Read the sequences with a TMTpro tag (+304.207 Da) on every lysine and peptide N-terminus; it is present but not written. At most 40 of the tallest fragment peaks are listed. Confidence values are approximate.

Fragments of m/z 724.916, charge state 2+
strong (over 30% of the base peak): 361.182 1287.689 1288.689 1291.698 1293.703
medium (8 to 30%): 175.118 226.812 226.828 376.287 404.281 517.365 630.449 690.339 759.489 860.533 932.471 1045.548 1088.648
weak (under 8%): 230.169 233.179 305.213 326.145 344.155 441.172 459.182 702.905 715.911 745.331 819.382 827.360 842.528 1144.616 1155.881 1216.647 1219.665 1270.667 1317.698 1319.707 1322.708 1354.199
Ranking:
  VIIETLDGER	0.99
Modified residues: only the fixed ones; Intensity explained: 49%; Backbone bonds with an ion: 7 of 9; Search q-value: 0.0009; Neutral mass: 1447.817 Da; Order not shown by the fragments: L6-D7, G8-E9
Peak identities: 361.182 (y3), 404.281 (b1), 175.118 (y1), 1045.548 (y9), 1088.648 (b7), 517.365 (b2), 690.339 (y6), 759.489 (b4), 630.449 (b3), 932.471 (y8), 376.287 (a1), 860.533 (b5), 459.182 (y4-NH3), 715.911 (parent-H2O(2+)), 305.213 (whole tag), 344.155 (y3-NH3), 819.382 (y7), 842.528 (b5-H2O)

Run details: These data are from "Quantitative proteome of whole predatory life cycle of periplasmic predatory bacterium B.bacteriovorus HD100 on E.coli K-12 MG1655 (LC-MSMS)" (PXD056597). The origin of the sample is Bdellovibrio bacteriovorus HD100. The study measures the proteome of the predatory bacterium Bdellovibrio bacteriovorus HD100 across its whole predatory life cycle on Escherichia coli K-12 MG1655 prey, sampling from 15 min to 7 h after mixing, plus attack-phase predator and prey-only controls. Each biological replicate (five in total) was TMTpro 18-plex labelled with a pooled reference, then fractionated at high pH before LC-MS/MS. Recorded for this sample: strain: HD100 and K-12 MG1655; material: cell pellet; genotype: wild type; medium: Ca/HEPES buffer. Proteolysis: trypsin. MS used: Orbitrap Fusion Lumos.